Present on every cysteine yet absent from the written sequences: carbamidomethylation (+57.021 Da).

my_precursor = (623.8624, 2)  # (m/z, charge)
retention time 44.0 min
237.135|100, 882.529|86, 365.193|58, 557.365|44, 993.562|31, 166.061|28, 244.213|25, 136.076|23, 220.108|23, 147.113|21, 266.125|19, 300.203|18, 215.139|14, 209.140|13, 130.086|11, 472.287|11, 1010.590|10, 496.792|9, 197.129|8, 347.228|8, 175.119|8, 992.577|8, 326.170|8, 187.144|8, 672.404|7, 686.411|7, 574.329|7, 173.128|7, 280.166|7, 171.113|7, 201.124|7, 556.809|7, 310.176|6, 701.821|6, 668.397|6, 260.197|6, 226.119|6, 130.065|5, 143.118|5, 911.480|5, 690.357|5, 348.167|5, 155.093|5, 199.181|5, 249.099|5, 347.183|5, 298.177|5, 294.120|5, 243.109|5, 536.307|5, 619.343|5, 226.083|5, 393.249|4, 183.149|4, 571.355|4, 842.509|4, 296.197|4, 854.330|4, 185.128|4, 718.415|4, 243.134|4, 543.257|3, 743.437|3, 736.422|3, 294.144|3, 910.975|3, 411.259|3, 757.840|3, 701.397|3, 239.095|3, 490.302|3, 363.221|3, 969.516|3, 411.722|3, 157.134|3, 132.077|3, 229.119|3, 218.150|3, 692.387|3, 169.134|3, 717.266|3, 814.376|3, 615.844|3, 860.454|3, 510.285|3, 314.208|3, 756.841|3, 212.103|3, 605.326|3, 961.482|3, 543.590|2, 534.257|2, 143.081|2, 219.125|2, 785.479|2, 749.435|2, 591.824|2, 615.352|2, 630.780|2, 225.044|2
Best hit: VHQPVEPLSIK (99%)
Modified residues: none
Chemical formula: C57H95N15O16
Calculated mass: 1245.7081 Da
Precursor mass error: +1.7 ppm
Intensity explained: 60%
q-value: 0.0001
From protein: Type A flavoprotein, putative (EHI_096710, B1N2F9)
Residues the ladder does not order: P7-L8
Assigned peaks:
147.113  y1
260.197  y2
347.228  y3
557.365  y5
686.411  y6
785.479  y7
882.529  y8
1010.590  y9
574.329  y10 2+
237.135  b2
365.193  b3
690.357  b6
130.086  y1-NH3
668.397  y6-H2O
992.577  y9-H2O
993.562  y9-NH3
496.792  y9-H2O 2+
219.125  b2-H2O
347.183  b3-H2O
348.167  b3-NH3
969.516  b9-H2O
209.140  a2
615.352  prec-NH3 2+
169.134  internal PV-CO
173.128  internal LS-CO
197.129  internal PV
201.124  internal LS
226.119  internal QP
229.119  internal VE
266.125  internal HQ
280.166  internal PLS-H2O
296.197  internal LSI-H2O
298.177  internal PLS
314.208  internal LSI
326.170  internal PVE
411.259  internal PLSI
536.307  internal PVEPL

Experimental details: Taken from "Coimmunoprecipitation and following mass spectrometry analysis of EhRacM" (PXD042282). The biological source of the sample is Entamoeba histolytica HM-1:IMSS. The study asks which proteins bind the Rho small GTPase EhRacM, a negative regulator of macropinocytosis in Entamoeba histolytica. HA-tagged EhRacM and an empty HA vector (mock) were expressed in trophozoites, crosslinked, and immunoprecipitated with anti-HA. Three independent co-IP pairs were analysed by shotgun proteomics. The sample: strain: HM-1:IMSS; material: trophozoites; genotype: HA-EhRacM overexpression; treatment: DSP crosslinking; medium: BIS medium; extract: anti-HA co-immunoprecipitation eluate. Proteins were proteolysed with trypsin. Spectrometer: Orbitrap Fusion Lumos.